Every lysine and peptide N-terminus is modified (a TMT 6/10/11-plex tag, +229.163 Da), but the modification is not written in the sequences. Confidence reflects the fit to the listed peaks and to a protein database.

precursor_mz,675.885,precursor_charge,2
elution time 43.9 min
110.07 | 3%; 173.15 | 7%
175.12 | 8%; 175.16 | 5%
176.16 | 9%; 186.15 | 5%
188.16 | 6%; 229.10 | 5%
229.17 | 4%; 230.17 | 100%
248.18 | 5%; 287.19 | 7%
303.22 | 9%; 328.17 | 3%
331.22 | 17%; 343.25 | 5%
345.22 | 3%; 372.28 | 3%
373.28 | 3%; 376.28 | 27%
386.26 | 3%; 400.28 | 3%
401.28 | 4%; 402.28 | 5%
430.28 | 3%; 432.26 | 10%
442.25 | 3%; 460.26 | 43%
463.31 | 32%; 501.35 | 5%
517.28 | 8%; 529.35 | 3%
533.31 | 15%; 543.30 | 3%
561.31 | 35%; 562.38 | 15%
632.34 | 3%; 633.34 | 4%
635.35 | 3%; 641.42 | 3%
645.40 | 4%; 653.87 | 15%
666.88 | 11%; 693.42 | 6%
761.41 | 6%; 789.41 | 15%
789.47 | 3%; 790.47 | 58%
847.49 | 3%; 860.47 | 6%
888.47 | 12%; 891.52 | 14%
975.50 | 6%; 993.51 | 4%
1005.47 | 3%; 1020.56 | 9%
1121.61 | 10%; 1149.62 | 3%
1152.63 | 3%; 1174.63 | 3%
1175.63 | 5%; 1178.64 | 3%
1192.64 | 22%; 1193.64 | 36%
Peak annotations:
| m/z | ion |
|---|---|
| 376.28 | y1 +K |
| 463.31 | y2 +S |
| 562.38 | y3 +V |
| 693.42 | y4 +M |
| 790.47 | y5 +P |
| 891.52 | y6 +T |
| 1020.56 | y7 +E |
| 331.22 | b1 +T |
| 460.26 | b2 +E |
| 561.31 | b3 +T |
| 789.41 | b5 +PM |
| 888.47 | b6 +V |
| 975.50 | b7 +S |
| 442.25 | b2-18 |
| 543.30 | b3-18 |
| 303.22 | a1 |
| 432.26 | a2 |
| 533.31 | a3 |
| 761.41 | a5 |
| 860.47 | a6 |
| 666.88 | precursor-18^2 |
| 229.10 | PM internal |
| 328.17 | PMV internal |
| 230.17 | tag ion |
Assignment: TETPMVSK
Estimated probability: 99%
Modifications: only the fixed ones
Molecular formula: C53[13C]8H105N11[15N]2O18S
Calculated monoisotopic mass: 1349.7630 Da
Intensity explained: 66%
Cleavages seen: 7 of 7
Protein: VAMP associated protein B and C (VAPB, F7BJR6)
Residues: 189-196
Neutral mass: 1349.755 Da
Residues whose order the peaks leave open: none

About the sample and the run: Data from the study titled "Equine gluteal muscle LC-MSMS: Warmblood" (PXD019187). The sample originates from Equus caballus. Sample conditions: strain: Warmblood; material: gluteus medius muscle; mixed groups: myofibrillar myopathy and control horses in one TMT10 set; extract: RIPA buffer protein extract, tryptic peptides. Digestion: trypsin. The mass spectrometer was Q Exactive HF.